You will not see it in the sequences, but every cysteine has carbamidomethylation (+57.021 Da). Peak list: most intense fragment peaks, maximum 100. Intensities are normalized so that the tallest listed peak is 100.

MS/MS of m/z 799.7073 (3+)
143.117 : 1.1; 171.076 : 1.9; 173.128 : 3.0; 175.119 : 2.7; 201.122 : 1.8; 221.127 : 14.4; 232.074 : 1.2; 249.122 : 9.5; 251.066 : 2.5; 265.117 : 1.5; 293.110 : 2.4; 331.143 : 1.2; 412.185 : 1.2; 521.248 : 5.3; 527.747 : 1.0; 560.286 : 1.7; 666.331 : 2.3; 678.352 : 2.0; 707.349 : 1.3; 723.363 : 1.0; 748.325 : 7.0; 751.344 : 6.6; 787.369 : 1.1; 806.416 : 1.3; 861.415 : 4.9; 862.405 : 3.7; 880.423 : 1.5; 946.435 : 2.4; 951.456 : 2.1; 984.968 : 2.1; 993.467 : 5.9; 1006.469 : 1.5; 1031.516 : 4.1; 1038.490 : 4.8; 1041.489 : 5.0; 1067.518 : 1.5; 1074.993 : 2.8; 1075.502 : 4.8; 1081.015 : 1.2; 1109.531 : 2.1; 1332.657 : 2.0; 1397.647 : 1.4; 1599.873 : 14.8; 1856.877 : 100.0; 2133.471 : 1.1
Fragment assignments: 175.119 is y1+ +R; 678.352 is y6+; 1067.518 is y9+ +SCK(me); 666.331 is y11++ +TY; 880.423 is y15++; 1856.877 is y16+ +P; 993.467 is y17++ +E; 1074.993 is y18++ +Y; 249.122 is b2+ +TF; 412.185 is b3+ +Y; 221.127 is a2+; 265.117 is TY internal; 293.110 is YE internal; 1075.502 is y18++ 13C
Peptide: TFYEPGEEITYSCK(me)PGYVSR (toss-up)
Neutral mass: 2396.100 Da

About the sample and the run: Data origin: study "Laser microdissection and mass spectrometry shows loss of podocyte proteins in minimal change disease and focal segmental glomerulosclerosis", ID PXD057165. Organism(s): Homo sapiens. Digest: trypsin. The instrument used was Q Exactive.